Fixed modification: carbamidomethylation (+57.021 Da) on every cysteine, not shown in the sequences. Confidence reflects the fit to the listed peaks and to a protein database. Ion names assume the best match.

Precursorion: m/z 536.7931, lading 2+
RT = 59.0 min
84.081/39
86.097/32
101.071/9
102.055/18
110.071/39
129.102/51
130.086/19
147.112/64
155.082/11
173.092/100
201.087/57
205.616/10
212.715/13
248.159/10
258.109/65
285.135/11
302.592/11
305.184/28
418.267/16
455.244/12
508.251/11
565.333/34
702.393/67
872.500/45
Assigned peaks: 147.11 y1, 248.16 y2, 305.18 y3, 418.27 y4, 565.33 y5, 702.39 y6, 872.50 y8, 201.09 b2, 258.11 b3, 508.25 b5, 129.10 y1-H2O, 130.09 y1-NH3, 173.09 a2, 285.14 int HF, 84.08 imm. K-NH3, 86.10 imm. L/I, 102.06 imm. E, 110.07 imm. H
Best candidate: AEGLHFLGTK (prob. 99%)
Formula: C49H77N13O14
Explained intensity: 91%
Bond coverage: 8 of 9
Neutral mass: 1071.572 Da
Order not shown by the fragments: A1-E2

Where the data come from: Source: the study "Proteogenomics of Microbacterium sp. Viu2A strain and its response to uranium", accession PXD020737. Species sampled: Microbacterium sp. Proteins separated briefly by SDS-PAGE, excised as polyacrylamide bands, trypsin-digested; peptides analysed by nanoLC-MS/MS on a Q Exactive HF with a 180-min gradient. Conditions of this sample: strain: Viu2A. Digestion enzyme: trypsin. The mass spectrometer used for acquisition was Q Exactive HF.